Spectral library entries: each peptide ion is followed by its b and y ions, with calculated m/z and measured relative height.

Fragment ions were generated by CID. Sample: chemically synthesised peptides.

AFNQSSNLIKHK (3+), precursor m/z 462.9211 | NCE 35
(219.1128,100) "b(2)"
(333.1557,10) "b(3)"
(420.2585,20) "y(7)^2+"
(527.8038,60) "y(9)^2+"
(584.8253,999) "y(10)^2+"
(658.3595,40) "y(11)^2+"

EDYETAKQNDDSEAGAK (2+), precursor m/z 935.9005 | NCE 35
(275.1714,30) "y(3)"
(346.2085,160) "y(4)"
(396.6721,20) "y(8)^2+"
(475.2511,10) "y(5)"
(517.7229,40) "y(10)^2+"
(537.1827,40) "b(4)"
(562.2831,370) "y(6)"
(581.7704,80) "y(11)^2+"
(597.7491,10) "b(10)^2+"
(617.2889,10) "y(12)^2+"
(638.2304,20) "b(5)"
(655.2626,10) "b(11)^2+"
(667.8127,150) "y(13)^2+"
(677.3101,440) "y(7)"
(698.7786,30) "b(12)^2+"
(709.2675,180) "b(6)"
(732.3340,60) "y(14)^2+"
(763.2999,20) "b(13)^2+"
(792.3370,80) "y(8)"
(798.8184,50) "b(14)^2+"
(813.8657,999) "y(15)^2+"
(827.3292,30) "b(15)^2+"
(837.3625,60) "b(7)"
(862.8477,50) "b(16)^2+"
(871.3792,959) "y(16)^2+"
(906.3799,519) "y(9)"
(965.4211,70) "b(8)"
(1034.4385,470) "y(10)"
(1079.4640,20) "b(9)"
(1162.5334,400) "y(11)"
(1194.4910,240) "b(10)"
(1233.5706,230) "y(12)"
(1309.5178,220) "b(11)"
(1334.6183,200) "y(13)"
(1463.6609,20) "y(14)"
(1525.5925,40) "b(13)"
(1596.6296,70) "b(14)"
(1724.6882,70) "b(16)"

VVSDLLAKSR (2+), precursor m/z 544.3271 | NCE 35
(175.1190,100) "y(1)"
(199.1441,340) "b(2)"
(262.1510,130) "y(2)"
(286.1761,70) "b(3)"
(287.6872,30) "y(5)^2+"
(344.2292,160) "y(6)^2+"
(390.2459,190) "y(3)"
(401.2031,390) "b(4)"
(413.7553,350) "b(8)^2+"
(445.2587,929) "y(8)^2+"
(457.2713,40) "b(9)^2+"
(461.2831,509) "y(4)"
(494.7929,350) "y(9)^2+"
(514.2871,130) "b(5)"
(574.3671,470) "y(5)"
(627.3712,80) "b(6)"
(687.4512,280) "y(6)"
(698.4083,80) "b(7)"
(802.4781,200) "y(7)"
(826.5033,40) "b(8)"
(889.5101,999) "y(8)"
(913.5353,60) "b(9)"
(988.5786,30) "y(9)"

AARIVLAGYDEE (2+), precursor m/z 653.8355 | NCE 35
(277.1030,60) "y(2)"
(299.1826,50) "b(3)"
(392.1300,170) "y(3)"
(412.2667,50) "b(4)"
(458.2742,50) "b(9)^2+"
(511.3351,639) "b(5)"
(515.7877,130) "b(10)^2+"
(555.1933,120) "y(4)"
(580.3090,370) "b(11)^2+"
(582.7984,40) "y(10)^2+"
(612.2148,480) "y(5)"
(618.3170,30) "y(11)^2+"
(624.4191,699) "b(6)"
(683.2519,440) "y(6)"
(695.4563,999) "b(7)"
(752.4777,230) "b(8)"
(796.3359,569) "y(7)"
(895.4044,60) "y(8)"
(915.5411,689) "b(9)"
(1008.4884,50) "y(9)"
(1030.5680,340) "b(10)"
(1159.6106,190) "b(11)"

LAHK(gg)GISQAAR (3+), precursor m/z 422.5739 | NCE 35
(175.1190,90) "y(1)"
(185.1284,90) "b(2)"
(223.1295,20) "y(4)^2+"
(246.1561,120) "y(2)"
(266.6455,140) "y(5)^2+"
(282.6663,140) "b(4)^2+"
(311.1770,110) "b(5)^2+"
(317.1932,430) "y(3)"
(322.1874,70) "b(3)"
(323.1876,80) "y(6)^2+"
(351.6983,90) "y(7)^2+"
(367.7190,699) "b(6)^2+"
(411.2350,869) "b(7)^2+"
(445.2518,320) "y(4)"
(472.7672,220) "y(8)^2+"
(475.2643,210) "b(8)^2+"
(510.7829,999) "b(9)^2+"
(532.2838,739) "y(5)"
(541.2967,420) "y(9)^2+"
(546.3015,100) "b(10)^2+"
(564.3253,50) "b(4)"
(576.8152,360) "y(10)^2+"
(621.3467,50) "b(5)"
(645.3679,20) "y(6)"
(702.3893,30) "y(7)"
(734.4308,170) "b(6)"
(821.4628,10) "b(7)"

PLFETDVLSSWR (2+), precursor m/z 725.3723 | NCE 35
(211.1441,73) "b(2)"
(358.2125,146) "b(3)"
(361.1983,110) "y(2)"
(374.2110,24) "y(6)^2+"
(431.7245,24) "y(7)^2+"
(448.2303,268) "y(3)"
(482.2484,24) "y(8)^2+"
(487.2551,244) "b(4)"
(535.2623,743) "y(4)"
(546.7697,24) "y(9)^2+"
(588.3028,171) "b(5)"
(620.3038,97) "y(10)^2+"
(648.3464,682) "y(5)"
(676.8459,122) "y(11)^2+"
(703.3297,500) "b(6)"
(747.4148,341) "y(6)"
(802.3981,268) "b(7)"
(862.4418,439) "y(7)"
(915.4822,341) "b(8)"
(963.4894,707) "y(8)"
(1002.5142,122) "b(9)"
(1089.5463,24) "b(10)"
(1092.5320,512) "y(9)"
(1239.6005,999) "y(10)"
(1275.6256,24) "b(11)"
(1352.6844,73) "y(11)"

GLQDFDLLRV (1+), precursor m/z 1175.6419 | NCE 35
(387.2714,39) "y(3)"
(500.3555,776) "y(4)"
(615.3824,26) "y(5)"
(676.2937,26) "b(6)"
(762.4509,999) "y(6)"
(789.3777,66) "b(7)"
(877.4778,92) "y(7)"
(902.4618,53) "b(8)"
(1005.5364,26) "y(8)"
(1058.5629,263) "b(9)"
(1118.6205,13) "y(9)"

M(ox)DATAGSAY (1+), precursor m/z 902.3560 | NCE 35
(334.1067,93) "b(3)"
(435.1544,163) "b(4)"
(468.2089,116) "y(5)"
(506.1915,279) "b(5)"
(563.2130,163) "b(6)"
(569.2566,325) "y(6)"
(640.2937,139) "y(7)"
(650.2450,418) "b(7)"
(721.2821,999) "b(8)"

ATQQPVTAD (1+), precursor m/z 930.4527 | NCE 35
(306.1296,20) "y(3)"
(429.2092,40) "b(4)"
(502.2508,779) "y(5)"
(526.2620,10) "b(5)"
(625.3304,290) "b(6)"
(630.3093,100) "y(6)"
(726.3781,280) "b(7)"
(758.3679,70) "y(7)"
(797.4152,999) "b(8)"